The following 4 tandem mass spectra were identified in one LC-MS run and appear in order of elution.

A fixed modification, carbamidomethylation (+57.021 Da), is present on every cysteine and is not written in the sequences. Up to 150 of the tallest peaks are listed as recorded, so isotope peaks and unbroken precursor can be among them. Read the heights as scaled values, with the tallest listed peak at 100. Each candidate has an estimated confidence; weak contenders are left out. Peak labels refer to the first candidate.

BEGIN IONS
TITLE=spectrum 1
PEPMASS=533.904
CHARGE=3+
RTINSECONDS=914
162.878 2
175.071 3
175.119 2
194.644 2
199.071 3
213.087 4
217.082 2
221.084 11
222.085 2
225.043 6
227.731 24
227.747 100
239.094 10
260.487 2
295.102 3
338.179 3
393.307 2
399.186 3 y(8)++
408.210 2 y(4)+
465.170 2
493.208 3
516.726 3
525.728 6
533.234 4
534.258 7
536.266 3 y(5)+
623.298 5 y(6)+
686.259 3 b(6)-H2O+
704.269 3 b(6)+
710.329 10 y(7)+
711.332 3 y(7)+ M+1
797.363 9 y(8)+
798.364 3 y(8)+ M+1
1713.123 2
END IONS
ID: EEQTSEVSSSQSSSK (confidence 0.90)
Calculated mass: 1598.6908 Da; Bond coverage: 6 of 14; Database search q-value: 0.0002

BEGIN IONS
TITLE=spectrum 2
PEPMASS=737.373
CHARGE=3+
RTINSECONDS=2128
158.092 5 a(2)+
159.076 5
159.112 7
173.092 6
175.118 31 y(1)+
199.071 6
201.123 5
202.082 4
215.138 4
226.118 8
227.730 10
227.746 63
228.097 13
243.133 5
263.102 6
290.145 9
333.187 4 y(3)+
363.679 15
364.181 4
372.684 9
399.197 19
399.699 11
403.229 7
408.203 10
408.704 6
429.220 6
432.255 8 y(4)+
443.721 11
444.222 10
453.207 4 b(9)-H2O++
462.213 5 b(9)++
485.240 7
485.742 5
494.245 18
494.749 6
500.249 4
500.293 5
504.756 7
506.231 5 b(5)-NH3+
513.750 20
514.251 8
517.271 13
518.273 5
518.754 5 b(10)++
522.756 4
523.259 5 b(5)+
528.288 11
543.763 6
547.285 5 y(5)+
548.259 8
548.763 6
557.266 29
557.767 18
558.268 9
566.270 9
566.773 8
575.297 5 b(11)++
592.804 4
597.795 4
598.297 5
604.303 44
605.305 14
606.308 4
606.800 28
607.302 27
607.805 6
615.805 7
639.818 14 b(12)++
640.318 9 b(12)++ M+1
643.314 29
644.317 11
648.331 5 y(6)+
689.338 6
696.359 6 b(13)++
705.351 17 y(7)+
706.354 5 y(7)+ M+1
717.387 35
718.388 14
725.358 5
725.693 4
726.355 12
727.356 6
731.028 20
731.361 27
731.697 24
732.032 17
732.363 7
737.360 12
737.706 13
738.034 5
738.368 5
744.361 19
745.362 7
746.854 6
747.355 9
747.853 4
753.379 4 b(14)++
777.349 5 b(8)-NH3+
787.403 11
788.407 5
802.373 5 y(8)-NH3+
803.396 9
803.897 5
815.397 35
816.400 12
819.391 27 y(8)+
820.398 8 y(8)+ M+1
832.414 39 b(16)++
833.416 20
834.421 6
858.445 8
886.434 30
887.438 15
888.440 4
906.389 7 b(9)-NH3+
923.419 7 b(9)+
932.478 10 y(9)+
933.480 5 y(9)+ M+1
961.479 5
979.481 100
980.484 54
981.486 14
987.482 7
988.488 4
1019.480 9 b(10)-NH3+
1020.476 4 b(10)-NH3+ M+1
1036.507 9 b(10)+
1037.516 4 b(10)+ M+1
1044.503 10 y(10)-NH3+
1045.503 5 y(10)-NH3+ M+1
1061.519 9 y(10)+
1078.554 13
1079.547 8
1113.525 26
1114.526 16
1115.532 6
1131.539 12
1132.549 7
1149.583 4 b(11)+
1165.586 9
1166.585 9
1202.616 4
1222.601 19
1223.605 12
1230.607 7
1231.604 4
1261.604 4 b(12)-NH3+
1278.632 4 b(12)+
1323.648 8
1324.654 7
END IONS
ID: QGSLHVGDEILEINGTDVTGR (confidence 0.99)
Calculated mass: 2209.0975 Da; Bond coverage: 12 of 20; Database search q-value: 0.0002
Likely interfering peptide: RGTGGVDTAATGSVFDISNLDR [z=3] - y(2)+ 290.145, y(3)+ 403.229, b(5)+ 429.220, y(4)+ 517.271, b(6)+ 528.288, y(5)+ 604.303, b(7)+ 643.314, y(6)+ 717.387, b(8)+ 744.361, b(9)+ 815.397, b(10)+ 886.434, y(8)+ 979.481, b(11)+ 987.482, y(9)+ 1078.554, b(13)+ 1131.539, y(10)+ 1165.586, y(11)+ 1222.601, b(14)+ 1230.607, y(12)+ 1323.648

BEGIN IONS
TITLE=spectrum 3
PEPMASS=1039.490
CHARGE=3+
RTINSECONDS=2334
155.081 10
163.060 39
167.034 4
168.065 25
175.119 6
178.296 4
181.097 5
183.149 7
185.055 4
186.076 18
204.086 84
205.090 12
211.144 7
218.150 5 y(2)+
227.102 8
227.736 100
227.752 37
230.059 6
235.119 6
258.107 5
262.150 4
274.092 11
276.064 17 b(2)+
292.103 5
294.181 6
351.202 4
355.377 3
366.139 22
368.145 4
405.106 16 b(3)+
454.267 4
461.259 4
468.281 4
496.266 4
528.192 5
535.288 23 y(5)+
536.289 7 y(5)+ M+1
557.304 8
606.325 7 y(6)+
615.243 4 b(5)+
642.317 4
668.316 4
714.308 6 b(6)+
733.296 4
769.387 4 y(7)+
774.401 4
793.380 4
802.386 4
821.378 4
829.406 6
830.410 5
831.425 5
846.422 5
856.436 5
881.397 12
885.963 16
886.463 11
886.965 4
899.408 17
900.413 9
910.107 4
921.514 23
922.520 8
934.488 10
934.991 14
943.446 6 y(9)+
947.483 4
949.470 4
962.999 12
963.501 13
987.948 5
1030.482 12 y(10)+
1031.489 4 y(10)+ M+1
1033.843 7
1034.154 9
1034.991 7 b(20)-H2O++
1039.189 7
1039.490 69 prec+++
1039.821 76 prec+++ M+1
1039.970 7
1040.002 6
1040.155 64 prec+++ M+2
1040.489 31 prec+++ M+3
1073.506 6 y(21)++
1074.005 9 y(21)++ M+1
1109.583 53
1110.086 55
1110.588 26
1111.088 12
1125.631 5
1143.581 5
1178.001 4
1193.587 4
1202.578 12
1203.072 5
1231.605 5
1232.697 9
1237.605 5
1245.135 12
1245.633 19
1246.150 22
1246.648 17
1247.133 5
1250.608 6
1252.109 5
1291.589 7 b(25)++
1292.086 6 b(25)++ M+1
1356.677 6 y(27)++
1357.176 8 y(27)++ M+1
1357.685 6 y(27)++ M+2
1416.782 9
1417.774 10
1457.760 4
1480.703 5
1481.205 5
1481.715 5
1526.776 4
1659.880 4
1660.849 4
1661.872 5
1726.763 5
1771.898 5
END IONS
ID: CDEPLVSGLPHVSFSSSSSLSSSYAPGYAK (confidence 0.90)
Calculated mass: 3115.4444 Da; Bond coverage: 11 of 29; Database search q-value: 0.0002

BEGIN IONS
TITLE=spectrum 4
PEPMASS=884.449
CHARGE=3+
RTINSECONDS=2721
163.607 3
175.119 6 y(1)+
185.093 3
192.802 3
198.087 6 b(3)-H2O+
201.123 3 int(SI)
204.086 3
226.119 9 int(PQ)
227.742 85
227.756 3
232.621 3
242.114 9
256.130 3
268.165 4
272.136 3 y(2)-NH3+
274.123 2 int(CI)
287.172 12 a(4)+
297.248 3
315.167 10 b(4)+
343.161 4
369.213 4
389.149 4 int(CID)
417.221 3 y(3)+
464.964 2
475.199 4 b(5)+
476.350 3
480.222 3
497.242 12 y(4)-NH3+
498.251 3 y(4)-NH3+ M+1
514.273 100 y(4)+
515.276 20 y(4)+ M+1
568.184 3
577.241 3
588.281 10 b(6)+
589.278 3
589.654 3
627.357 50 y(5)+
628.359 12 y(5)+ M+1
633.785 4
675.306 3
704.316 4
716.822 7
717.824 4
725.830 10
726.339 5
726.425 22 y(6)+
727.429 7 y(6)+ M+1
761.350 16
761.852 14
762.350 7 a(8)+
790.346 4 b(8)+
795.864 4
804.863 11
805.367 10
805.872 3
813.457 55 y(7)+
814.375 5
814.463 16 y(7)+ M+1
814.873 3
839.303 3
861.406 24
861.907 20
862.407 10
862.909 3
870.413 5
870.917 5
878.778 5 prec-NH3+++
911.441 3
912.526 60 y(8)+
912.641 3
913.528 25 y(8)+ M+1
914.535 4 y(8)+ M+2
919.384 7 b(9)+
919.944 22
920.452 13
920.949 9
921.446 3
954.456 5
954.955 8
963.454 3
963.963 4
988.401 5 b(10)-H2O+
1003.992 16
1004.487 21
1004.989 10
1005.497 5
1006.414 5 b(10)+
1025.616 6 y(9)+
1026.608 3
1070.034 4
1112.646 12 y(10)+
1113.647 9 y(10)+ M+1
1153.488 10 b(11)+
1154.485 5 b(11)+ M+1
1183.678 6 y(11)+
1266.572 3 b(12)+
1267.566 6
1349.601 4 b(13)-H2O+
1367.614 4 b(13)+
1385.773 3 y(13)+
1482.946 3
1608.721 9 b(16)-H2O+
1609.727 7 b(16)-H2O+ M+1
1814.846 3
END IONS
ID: ASGVCIDSESFLTTASIVSVLPQNR (confidence 0.99)
Calculated mass: 2650.3272 Da; Bond coverage: 19 of 24; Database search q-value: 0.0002

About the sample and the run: Enzymatic digestion was performed using trypsin. The data were collected using HCD fragmentation.